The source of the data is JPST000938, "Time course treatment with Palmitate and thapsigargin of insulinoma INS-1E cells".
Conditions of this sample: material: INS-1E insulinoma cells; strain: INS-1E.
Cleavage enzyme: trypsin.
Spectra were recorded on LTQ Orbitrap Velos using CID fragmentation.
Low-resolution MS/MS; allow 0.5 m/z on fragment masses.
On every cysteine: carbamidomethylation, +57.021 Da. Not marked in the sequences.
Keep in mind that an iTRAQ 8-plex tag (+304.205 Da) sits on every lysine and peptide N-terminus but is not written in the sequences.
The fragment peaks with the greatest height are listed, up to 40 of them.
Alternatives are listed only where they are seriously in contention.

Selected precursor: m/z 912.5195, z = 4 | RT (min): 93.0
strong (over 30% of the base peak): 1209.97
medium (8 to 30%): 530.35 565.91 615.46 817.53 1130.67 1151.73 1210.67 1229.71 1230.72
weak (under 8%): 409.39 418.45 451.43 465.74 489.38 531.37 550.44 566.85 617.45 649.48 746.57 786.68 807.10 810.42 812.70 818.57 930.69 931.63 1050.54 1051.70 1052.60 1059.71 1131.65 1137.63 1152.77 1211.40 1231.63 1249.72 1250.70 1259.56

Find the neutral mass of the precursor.
Result 3646.049 Da; calc: (m/z − 1.00728) × 4.

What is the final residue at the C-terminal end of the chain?
Lysine (K).

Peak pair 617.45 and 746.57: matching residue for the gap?
That is a gap of 129.12, so it matches glutamate (E) (residue mass 129.04).

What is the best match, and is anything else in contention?
1. LAQEALEAVPQNEIEVVSASLPELYVVK: very likely

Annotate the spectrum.
y1 = 451.43, y2 = 550.44, y3 = 649.48, y4 = 812.70, y7 = 1151.73, y19^2 = 1209.97, b1 = 418.45, b2 = 489.38, b3 = 617.45, b4 = 746.57, b5 = 817.53, b6 = 930.69, b7 = 1059.71, b7^2 = 530.35, b8 = 1130.67, b8^2 = 565.91, b9 = 1229.71, b9^2 = 615.46, b5+i = 818.57, b6+i = 931.63, b8+i = 1131.65, y7+i = 1152.77, b9+i = 1230.72

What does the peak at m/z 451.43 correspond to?
The peak at m/z 451.43 belongs to y1, i.e. the last residue (K), charge 1+.